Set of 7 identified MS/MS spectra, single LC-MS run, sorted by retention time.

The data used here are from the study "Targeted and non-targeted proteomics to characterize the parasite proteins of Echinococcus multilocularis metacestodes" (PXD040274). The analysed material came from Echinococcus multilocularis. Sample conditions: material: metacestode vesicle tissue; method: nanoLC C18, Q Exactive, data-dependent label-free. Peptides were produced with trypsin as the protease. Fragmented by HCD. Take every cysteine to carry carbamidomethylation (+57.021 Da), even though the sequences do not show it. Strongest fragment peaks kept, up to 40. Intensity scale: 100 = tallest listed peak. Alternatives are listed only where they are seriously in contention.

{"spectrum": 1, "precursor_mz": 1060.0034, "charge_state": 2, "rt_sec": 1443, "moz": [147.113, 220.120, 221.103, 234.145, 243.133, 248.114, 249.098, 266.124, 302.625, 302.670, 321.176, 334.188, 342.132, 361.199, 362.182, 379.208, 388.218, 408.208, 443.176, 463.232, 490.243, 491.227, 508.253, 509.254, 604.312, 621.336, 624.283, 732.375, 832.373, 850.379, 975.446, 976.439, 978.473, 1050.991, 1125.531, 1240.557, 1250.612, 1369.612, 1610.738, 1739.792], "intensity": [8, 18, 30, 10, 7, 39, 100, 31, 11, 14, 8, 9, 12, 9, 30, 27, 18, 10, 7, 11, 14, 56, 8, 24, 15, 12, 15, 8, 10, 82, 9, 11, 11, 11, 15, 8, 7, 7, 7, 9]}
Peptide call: QHIELQEDFKPEDTSSSK as its M+1 isotope
Chance of being right: 99%
Peak annotations: 147.113 = y1 | 234.145 = y2 | 243.133 = IE internal | 248.114 = b2-H2O | 249.098 = b2-NH3 | 266.124 = b2 | 321.176 = y3 | 342.132 = PED internal | 361.199 = b3-H2O | 362.182 = b3-NH3 | 379.208 = b3 | 408.208 = y4 | 443.176 = PEDT internal | 490.243 = b4-H2O | 491.227 = b4-NH3 | 508.253 = b4 | 509.254 = y5 | 604.312 = b5-NH3 | 621.336 = b5 | 624.283 = y6 | 832.373 = y8-H2O | 850.379 = y8 | 975.446 = b8-H2O | 976.439 = b8-NH3 | 978.473 = y9 | 1050.991 = parent-NH3²⁺ | 1125.531 = y10 | 1240.557 = y11 | 1250.612 = b10-H2O | 1369.612 = y12 | 1739.792 = y15

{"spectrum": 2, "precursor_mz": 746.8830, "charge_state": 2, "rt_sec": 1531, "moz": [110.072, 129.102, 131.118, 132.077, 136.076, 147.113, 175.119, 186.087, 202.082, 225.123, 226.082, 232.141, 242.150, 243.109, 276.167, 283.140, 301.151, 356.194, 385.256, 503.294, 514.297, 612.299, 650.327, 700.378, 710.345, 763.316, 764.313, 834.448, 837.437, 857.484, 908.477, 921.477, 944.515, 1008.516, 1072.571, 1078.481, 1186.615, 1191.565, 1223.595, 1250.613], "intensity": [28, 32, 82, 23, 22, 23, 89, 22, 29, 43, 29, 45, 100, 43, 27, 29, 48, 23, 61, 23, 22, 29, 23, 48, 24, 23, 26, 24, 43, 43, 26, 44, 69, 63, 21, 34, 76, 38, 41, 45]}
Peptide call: LQNQSSALM[+15.9949]NLTR as its M+1 isotope
Chance of being right: 99%
Peak annotations: 175.119 = y1 | 225.123 = b2-NH3 | 242.150 = b2 | 276.167 = y2 | 356.194 = b3 | 503.294 = y4 | 650.327 = y5 | 834.448 = y7 | 857.484 = y8-CH4SO | 921.477 = y8 | 944.515 = y9-CH4SO | 1008.516 = y9 | 1072.571 = y10-CH4SO | 1186.615 = y11-CH4SO | 1250.613 = y11

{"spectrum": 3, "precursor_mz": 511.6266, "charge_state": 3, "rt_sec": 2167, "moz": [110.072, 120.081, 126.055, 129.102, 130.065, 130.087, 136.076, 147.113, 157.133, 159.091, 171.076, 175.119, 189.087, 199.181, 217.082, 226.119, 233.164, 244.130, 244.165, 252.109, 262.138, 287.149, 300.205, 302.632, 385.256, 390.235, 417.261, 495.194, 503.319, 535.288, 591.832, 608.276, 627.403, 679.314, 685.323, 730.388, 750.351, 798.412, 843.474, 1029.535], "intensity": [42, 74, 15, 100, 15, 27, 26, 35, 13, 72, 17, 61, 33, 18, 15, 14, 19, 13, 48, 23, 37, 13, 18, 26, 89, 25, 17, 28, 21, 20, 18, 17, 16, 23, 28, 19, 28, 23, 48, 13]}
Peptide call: LFRPLTDWLKDK as its M+1 isotope
Chance of being right: 99%
Peak annotations: 120.081 = immonium F | 129.102 = y1-H2O | 130.087 = y1-NH3 | 147.113 = y1 | 159.091 = immonium W | 233.164 = a2 | 244.130 = y2-H2O | 262.138 = y2 | 390.235 = y3 | 417.261 = b3 | 503.319 = y4 | 627.403 = b5 | 843.474 = b7

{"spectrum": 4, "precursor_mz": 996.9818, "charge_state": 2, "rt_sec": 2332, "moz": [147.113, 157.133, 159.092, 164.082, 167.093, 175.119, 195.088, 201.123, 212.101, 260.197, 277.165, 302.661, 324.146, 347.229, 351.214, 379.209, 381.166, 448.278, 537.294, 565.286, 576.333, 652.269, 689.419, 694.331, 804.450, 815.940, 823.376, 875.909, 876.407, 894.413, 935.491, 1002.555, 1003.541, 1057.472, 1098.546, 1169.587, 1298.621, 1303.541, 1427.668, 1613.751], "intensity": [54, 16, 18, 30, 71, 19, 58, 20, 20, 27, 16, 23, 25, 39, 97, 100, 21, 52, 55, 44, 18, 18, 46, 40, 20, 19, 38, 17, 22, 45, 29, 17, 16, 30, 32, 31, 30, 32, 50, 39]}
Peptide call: ALGHWEEAYMDLQTSLK as its M+1 isotope
Chance of being right: 99%
Peak annotations: 147.113 = y1 | 157.133 = a2 | 159.092 = immonium W | 167.093 = GH-CO internal | 195.088 = GH internal | 201.123 = SL internal | 260.197 = y2 | 324.146 = HW internal | 347.229 = y3 | 351.214 = a4 | 379.209 = b4 | 381.166 = GHW internal | 448.278 = y4 | 537.294 = a5 | 565.286 = b5 | 576.333 = y5 | 652.269 = b11²⁺ | 689.419 = y6 | 694.331 = b6 | 804.450 = y7 | 823.376 = b7 | 875.909 = y14²⁺ | 876.407 = b8-H2O | 894.413 = b8 | 935.491 = y8 | 1057.472 = b9 | 1098.546 = y9 | 1169.587 = y10 | 1298.621 = y11 | 1303.541 = b11 | 1427.668 = y12 | 1613.751 = y13

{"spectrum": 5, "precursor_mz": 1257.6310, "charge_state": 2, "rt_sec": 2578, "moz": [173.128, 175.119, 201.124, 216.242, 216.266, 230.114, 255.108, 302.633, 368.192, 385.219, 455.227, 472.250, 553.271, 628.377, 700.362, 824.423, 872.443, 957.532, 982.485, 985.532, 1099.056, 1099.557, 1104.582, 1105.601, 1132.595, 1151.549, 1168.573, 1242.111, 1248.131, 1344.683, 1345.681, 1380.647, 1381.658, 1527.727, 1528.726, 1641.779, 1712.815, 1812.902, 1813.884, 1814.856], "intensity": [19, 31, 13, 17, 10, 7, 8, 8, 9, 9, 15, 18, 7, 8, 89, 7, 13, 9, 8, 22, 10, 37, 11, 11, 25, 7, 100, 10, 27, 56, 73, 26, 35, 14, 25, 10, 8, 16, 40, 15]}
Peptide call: SLDRLDTAIFPDWSAASIQSYR as its M+2 isotope
Chance of being right: 99%
Peak annotations: 173.128 = a2 | 175.119 = y1 | 201.124 = b2 | 230.114 = SAA internal | 385.219 = LDR internal | 455.227 = b4-NH3 | 472.250 = b4 | 553.271 = y4 | 700.362 = b6 | 824.423 = y7 | 872.443 = b8 | 957.532 = a9 | 982.485 = y9 | 985.532 = b9 | 1099.056 = y19²⁺ | 1099.557 = y19²⁺ M+1 | 1132.595 = b10 | 1151.549 = y10-NH3 | 1168.573 = y10 | 1248.131 = parent-NH3²⁺ | 1344.683 = b12 | 1345.681 = b12 M+1 | 1380.647 = y12 | 1381.658 = y12 M+1 | 1527.727 = y13 | 1528.726 = y13 M+1 | 1812.902 = y16

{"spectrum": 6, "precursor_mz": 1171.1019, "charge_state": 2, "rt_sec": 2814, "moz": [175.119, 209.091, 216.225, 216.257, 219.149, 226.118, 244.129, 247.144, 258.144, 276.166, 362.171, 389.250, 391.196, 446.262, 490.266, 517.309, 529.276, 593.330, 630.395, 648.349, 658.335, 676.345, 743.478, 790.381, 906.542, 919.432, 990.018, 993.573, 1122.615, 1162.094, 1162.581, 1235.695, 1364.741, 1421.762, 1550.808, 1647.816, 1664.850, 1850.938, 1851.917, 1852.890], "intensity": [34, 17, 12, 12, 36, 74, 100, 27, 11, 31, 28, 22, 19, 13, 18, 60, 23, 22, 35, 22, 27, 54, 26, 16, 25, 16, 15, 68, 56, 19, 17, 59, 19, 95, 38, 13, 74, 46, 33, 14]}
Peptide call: VFDKWNEGELESYLIQITR as its M+1 isotope
Chance of being right: 99%
Peak annotations: 175.119 = y1 | 219.149 = a2 | 244.129 = DK internal | 247.144 = b2 | 276.166 = y2 | 362.171 = b3 | 389.250 = y3 | 391.196 = FDK internal | 490.266 = b4 | 517.309 = y4 | 630.395 = y5 | 648.349 = a5 | 658.335 = b5-H2O | 676.345 = b5 | 743.478 = y6 | 790.381 = b6 | 906.542 = y7 | 919.432 = b7 | 990.018 = y16²⁺ | 993.573 = y8 | 1122.615 = y9 | 1162.094 = parent-NH3²⁺ | 1235.695 = y10 | 1364.741 = y11 | 1421.762 = y12 | 1550.808 = y13 | 1647.816 = y14-NH3 | 1664.850 = y14 | 1850.938 = y15

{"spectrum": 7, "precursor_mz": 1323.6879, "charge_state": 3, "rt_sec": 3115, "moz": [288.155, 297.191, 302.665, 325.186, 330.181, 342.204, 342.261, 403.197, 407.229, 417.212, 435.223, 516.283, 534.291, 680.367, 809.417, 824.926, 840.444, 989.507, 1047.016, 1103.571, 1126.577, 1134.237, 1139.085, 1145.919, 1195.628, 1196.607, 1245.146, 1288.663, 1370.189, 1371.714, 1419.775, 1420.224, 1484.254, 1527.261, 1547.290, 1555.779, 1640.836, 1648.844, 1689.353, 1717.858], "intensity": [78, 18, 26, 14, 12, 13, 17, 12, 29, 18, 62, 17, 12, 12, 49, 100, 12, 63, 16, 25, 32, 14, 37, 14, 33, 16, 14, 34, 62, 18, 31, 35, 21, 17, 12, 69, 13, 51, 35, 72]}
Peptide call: SSIFVGPGLGSQVYSVLALDLTDGFLGPRPDESAYLAR as its M+1 isotope
Chance of being right: 90%
Peak annotations: 288.155 = b3 | 325.186 = GPGL internal | 342.204 = LDL internal | 407.229 = a4 | 417.212 = b4-H2O | 435.223 = b4 | 516.283 = b5-H2O | 534.291 = b5 | 680.367 = y6 | 809.417 = y7 | 824.926 = y15²⁺ | 989.507 = y18²⁺ | 1047.016 = y19²⁺ | 1103.571 = y20²⁺ | 1139.085 = y21²⁺ | 1195.628 = y22²⁺ | 1245.146 = y23²⁺ | 1288.663 = y24²⁺ | 1370.189 = y25²⁺ | 1527.261 = y28²⁺ | 1547.290 = y29-NH3²⁺ | 1555.779 = y29²⁺ | 1640.836 = y31²⁺ | 1648.844 = y15 | 1689.353 = y32²⁺ | 1717.858 = y33²⁺